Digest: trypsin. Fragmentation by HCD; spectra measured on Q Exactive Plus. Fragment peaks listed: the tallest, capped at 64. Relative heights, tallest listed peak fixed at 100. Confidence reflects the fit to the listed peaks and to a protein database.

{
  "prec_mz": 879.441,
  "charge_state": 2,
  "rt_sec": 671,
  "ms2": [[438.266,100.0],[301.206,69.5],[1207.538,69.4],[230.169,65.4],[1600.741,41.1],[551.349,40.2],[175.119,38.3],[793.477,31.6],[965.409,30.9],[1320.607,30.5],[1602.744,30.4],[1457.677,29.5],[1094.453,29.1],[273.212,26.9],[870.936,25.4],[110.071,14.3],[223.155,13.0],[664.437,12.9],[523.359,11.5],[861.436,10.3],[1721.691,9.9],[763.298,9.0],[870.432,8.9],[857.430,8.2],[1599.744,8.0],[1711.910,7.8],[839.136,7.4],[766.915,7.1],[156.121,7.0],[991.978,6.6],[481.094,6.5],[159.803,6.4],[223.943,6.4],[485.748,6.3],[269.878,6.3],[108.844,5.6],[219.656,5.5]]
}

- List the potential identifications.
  {"(+229.16)-AHILETTGC(+57.02)QNER": 0.99}

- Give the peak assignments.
  110.071 Imm-H, 175.119 y1, 230.169 cleaved tag, 273.212 a1, 301.206 b1, 438.266 b2, 523.359 a3, 551.349 b3, 664.437 b4, 793.477 b5, 870.432 parent-H2O++, 870.936 parent-NH3++, 965.409 y8, 1094.453 y9, 1207.538 y10, 1320.607 y11, 1457.677 y12

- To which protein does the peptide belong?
  Adenylosuccinate synthetase (purA, A0A5P6N783), residues 34 to 46.